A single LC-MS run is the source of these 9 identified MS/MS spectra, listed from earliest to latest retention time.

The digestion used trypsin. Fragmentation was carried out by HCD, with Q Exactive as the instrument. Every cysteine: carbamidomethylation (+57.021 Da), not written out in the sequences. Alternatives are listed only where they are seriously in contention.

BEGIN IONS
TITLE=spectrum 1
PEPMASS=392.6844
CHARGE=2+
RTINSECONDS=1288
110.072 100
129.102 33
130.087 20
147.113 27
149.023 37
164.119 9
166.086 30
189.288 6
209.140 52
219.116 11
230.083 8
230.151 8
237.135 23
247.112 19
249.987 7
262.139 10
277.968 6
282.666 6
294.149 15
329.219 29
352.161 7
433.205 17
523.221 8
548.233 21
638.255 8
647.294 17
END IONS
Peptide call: HVDGNDK
Est. probability: 99%
Other candidates: none
Molecular formula: C31H49N11O13; Mass error: +4.0 ppm; Residues the ladder does not order: G4-N5
Annotated peaks: 147.11: y1+, 262.14: y2+, 433.21: y4+, 548.23: y5+, 647.29: y6+, 237.14: b2+, 352.16: b3+, 523.22: b5+, 638.26: b6+, 129.10: y1-H2O+, 130.09: y1-NH3+, 209.14: a2+, 110.07: imm H

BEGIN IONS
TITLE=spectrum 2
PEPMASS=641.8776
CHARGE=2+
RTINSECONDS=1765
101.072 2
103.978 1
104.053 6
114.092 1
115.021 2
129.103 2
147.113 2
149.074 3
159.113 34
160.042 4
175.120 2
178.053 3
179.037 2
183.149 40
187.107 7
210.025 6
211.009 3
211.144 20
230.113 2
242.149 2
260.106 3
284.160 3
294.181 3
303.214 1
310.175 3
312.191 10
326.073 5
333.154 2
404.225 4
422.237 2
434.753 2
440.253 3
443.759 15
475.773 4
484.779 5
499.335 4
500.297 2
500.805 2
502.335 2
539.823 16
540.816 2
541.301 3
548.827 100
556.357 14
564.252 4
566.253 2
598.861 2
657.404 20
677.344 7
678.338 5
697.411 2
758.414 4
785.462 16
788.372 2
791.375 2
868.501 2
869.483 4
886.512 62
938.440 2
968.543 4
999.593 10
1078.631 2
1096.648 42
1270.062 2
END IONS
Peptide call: SVPITQTGPVRK
Est. probability: 99%
Other candidates: none
Molecular formula: C56H99N17O17; Mass error: +0.1 ppm; Residues the ladder does not order: S1-V2, P9-V10
Annotated peaks: 147.11: y1+, 303.21: y2+, 499.34: y4+, 556.36: y5+, 657.40: y6+, 785.46: y7+, 886.51: y8+, 443.76: y8++, 999.59: y9+, 500.30: y9++, 1096.65: y10+, 548.83: y10++, 187.11: b2+, 284.16: b3+, 129.10: y1-H2O+, 868.50: y8-H2O+, 869.48: y8-NH3+, 434.75: y8-H2O++, 1078.63: y10-H2O+, 539.82: y10-H2O++, 159.11: a2+, 183.15: int PI-CO, 211.14: int PI, 230.11: int TQ, 294.18: int PIT-H2O, 312.19: int PIT, 440.25: int PITQ, 541.30: int PITQT, 101.07: imm Q

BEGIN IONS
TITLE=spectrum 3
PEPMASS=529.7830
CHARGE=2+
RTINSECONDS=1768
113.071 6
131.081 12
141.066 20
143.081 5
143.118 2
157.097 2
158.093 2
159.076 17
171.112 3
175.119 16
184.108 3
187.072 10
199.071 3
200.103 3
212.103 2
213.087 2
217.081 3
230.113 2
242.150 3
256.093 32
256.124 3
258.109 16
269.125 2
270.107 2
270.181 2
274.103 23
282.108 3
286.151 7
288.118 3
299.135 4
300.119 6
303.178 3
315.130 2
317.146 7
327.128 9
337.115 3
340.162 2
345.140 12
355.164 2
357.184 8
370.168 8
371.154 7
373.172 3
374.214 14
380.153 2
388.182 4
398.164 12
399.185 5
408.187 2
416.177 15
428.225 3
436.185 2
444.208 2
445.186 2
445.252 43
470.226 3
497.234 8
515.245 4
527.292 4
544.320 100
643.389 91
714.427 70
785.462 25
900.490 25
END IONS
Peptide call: GTDAAVVAAQR
Est. probability: 99%
Other candidates: none
Molecular formula: C43H75N15O16; Mass error: -0.2 ppm; Residues the ladder does not order: G1-T2
Annotated peaks: 175.12: y1+, 303.18: y2+, 374.21: y3+, 445.25: y4+, 544.32: y5+, 643.39: y6+, 714.43: y7+, 785.46: y8+, 900.49: y9+, 159.08: b2+, 274.10: b3+, 345.14: b4+, 416.18: b5+, 515.25: b6+, 158.09: y1-NH3+, 286.15: y2-NH3+, 428.23: y4-NH3+, 527.29: y5-NH3+, 141.07: b2-H2O+, 256.09: b3-H2O+, 327.13: b4-H2O+, 398.16: b5-H2O+, 497.23: b6-H2O+, 131.08: a2+, 317.15: a4+, 388.18: a5+, 143.08: int AA, 143.12: int AV-CO, 171.11: int AV, 187.07: int DA, 199.07: int TD-H2O, 200.10: int AQ, 217.08: int TD, 242.15: int AAV, 258.11: int DAA, 270.11: int TDA-H2O, 270.18: int AVV, 288.12: int TDA

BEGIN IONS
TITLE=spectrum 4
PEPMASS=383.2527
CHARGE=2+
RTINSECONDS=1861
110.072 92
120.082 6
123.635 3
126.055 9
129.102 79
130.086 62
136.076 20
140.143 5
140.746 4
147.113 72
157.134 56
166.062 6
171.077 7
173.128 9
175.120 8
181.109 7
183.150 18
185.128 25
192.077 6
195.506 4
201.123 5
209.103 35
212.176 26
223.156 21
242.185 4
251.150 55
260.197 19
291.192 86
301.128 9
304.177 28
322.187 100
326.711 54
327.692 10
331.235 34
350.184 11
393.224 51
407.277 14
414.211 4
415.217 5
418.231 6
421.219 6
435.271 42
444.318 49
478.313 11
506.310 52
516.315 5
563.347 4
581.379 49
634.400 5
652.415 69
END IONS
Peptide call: IAHLALK
Est. probability: 99%
Other candidates: none
Molecular formula: C36H64N10O8; Mass error: -0.0 ppm; Residues the ladder does not order: none
Annotated peaks: 147.11: y1+, 260.20: y2+, 331.24: y3+, 444.32: y4+, 581.38: y5+, 291.19: y5++, 652.42: y6+, 326.71: y6++, 185.13: b2+, 322.19: b3+, 435.27: b4+, 506.31: b5+, 129.10: y1-H2O+, 130.09: y1-NH3+, 242.19: y2-H2O+, 304.18: b3-H2O+, 157.13: a2+, 407.28: a4+, 478.31: a5+, 181.11: int AH-CO, 209.10: int AH, 223.16: int HL-CO, 251.15: int HL, 393.22: int AHLA, 110.07: imm H

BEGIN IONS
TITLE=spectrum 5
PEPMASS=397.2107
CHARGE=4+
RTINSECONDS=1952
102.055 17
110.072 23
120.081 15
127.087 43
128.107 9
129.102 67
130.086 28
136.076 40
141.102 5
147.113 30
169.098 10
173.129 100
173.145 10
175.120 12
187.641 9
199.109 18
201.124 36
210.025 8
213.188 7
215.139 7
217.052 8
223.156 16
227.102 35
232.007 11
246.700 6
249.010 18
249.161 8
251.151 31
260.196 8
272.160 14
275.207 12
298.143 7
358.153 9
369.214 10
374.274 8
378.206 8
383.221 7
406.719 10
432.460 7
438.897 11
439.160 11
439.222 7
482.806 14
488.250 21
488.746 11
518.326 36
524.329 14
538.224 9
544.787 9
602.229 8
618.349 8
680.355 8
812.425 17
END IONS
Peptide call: SLAPEIYGHEDVKK
Est. probability: 95%
Other candidates: none
Molecular formula: C71H112N18O23; Mass error: -0.7 ppm; Residues the ladder does not order: S1-L2, E10-D11
Annotated peaks: 147.11: y1+, 275.21: y2+, 374.27: y3+, 187.64: y3++, 618.35: y5+, 378.21: y6++, 812.43: y7+, 406.72: y7++, 488.25: y8++, 544.79: y9++, 438.90: y11+++, 201.12: b2+, 272.16: b3+, 369.21: b4+, 129.10: y1-H2O+, 130.09: y1-NH3+, 173.13: a2+, 141.10: int AP-CO, 169.10: int AP, 199.11: int PE-CO, 227.10: int PE, 358.15: int YGH, 439.16: int GHED, 102.06: imm E, 110.07: imm H, 136.08: imm Y

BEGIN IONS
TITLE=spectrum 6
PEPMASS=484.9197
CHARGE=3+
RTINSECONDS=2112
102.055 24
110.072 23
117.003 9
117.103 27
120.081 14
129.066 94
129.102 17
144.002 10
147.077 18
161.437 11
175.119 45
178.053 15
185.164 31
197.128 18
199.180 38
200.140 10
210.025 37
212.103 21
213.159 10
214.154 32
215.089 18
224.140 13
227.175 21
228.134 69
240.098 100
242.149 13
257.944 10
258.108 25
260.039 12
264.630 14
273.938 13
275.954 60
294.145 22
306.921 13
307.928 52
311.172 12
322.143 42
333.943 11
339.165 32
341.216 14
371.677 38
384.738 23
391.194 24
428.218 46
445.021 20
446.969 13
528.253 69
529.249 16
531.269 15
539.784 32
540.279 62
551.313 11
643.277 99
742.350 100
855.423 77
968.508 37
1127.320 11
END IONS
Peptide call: EQVQIIVDHTDR
Est. probability: 99%
Other candidates: none
Molecular formula: C61H101N19O22; Mass error: +0.3 ppm; Residues the ladder does not order: E1-Q2, V3-Q4, T10-D11
Annotated peaks: 175.12: y1+, 391.19: y3+, 528.25: y4+, 264.63: y4++, 643.28: y5+, 322.14: y5++, 742.35: y6+, 371.68: y6++, 855.42: y7+, 428.22: y7++, 968.51: y8+, 258.11: b2+, 539.78: y9-H2O++, 540.28: y9-NH3++, 240.10: b2-H2O+, 339.17: b3-H2O+, 102.06: a1+, 185.16: int IV-CO, 199.18: int II-CO, 200.14: int QV-CO, 213.16: int IV, 214.15: int QI-CO, 227.18: int II, 228.13: int QV, 242.15: int QI, 341.22: int VQI, 110.07: imm H

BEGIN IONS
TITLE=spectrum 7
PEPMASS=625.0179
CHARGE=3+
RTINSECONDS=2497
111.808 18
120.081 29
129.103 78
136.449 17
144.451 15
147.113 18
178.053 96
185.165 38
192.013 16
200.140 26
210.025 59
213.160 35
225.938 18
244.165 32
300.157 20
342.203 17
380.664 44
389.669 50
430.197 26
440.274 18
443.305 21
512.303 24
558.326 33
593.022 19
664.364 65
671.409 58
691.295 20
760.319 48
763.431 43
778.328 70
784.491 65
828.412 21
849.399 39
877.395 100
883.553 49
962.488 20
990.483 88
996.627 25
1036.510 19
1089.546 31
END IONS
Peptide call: RYCPNSVLVIIDAKPK
Est. probability: 99%
Other candidates: none
Molecular formula: C84H141N23O23S; Mass error: +1.5 ppm; Residues the ladder does not order: R1-N5, A13-K14
Annotated peaks: 147.11: y1+, 244.17: y2+, 443.31: y4+, 558.33: y5+, 671.41: y6+, 784.49: y7+, 883.55: y8+, 996.63: y9+, 691.30: b5+, 778.33: b6+, 389.67: b6++, 877.40: b7+, 990.48: b8+, 1089.55: b9+, 129.10: y1-H2O+, 760.32: b6-H2O+, 380.66: b6-H2O++, 430.20: b7-H2O++, 849.40: a7+, 962.49: a8+, 185.17: int VL-CO, 200.14: int AK, 213.16: int VL, 300.16: int IDA, 342.20: int IID

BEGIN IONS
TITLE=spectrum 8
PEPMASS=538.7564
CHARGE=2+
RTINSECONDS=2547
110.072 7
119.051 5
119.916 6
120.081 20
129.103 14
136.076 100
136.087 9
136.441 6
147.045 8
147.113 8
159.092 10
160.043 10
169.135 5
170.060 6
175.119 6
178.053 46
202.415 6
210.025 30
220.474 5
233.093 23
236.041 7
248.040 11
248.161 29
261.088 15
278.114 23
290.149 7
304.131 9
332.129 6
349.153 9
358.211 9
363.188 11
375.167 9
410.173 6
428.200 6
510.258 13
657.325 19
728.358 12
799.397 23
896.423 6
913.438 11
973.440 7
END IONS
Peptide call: YNAAFFDTK
Est. probability: 99%
Other candidates: none
Molecular formula: C51H69N11O15; Mass error: +0.7 ppm; Residues the ladder does not order: none
Annotated peaks: 147.11: y1+, 248.16: y2+, 363.19: y3+, 510.26: y4+, 657.33: y5+, 728.36: y6+, 799.40: y7+, 913.44: y8+, 278.11: b2+, 349.15: b3+, 129.10: y1-H2O+, 896.42: y8-NH3+, 261.09: b2-NH3+, 332.13: b3-NH3+, 290.15: int AAF, 410.17: int FFD, 120.08: imm F, 136.08: imm Y

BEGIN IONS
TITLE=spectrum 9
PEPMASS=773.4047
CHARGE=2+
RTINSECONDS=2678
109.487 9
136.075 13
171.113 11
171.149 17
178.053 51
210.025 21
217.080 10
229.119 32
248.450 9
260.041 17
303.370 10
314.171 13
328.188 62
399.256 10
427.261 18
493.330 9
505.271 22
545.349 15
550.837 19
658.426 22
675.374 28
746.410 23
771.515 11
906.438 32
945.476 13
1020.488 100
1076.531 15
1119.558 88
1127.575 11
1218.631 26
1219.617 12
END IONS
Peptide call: LDVVVNCAGIATASR
Est. probability: 99%
Other candidates: none
Molecular formula: C64H112N20O22S; Mass error: -2.1 ppm; Residues the ladder does not order: L1-D2, G9-I10, A11-R15
Annotated peaks: 505.27: y5+, 675.37: y7+, 746.41: y8+, 906.44: y9+, 1020.49: y10+, 1119.56: y11+, 1218.63: y12+, 229.12: b2+, 328.19: b3+, 427.26: b4+, 171.11: int GI, 314.17: int DVV